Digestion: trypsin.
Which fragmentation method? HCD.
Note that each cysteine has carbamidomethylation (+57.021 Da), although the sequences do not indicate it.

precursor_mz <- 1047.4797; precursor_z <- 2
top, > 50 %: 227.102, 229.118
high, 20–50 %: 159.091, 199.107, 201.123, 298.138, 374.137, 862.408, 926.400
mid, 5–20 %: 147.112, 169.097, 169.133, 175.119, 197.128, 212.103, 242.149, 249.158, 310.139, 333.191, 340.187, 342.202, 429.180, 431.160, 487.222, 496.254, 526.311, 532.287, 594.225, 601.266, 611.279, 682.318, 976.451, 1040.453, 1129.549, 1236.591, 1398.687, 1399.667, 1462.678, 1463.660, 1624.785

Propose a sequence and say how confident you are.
{"VEIPEPEM[+15.9949]INPM[+15.9949]ADYWK": "confident, 99%"}

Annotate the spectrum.
147.112 y1
333.191 y2
496.254 y3
611.279 y4
682.318 y5
926.400 y7
1040.453 y8
229.118 b2
342.202 b3
862.408 y7-CH4SO
976.451 y8-CH4SO
201.123 a2
340.187 int EIP
374.137 int PEM[+15.9949]
431.160 int PM[+15.9949]AD
487.222 int PEM[+15.9949]I
594.225 int PM[+15.9949]ADY
601.266 int PEM[+15.9949]IN
159.091 Imm-W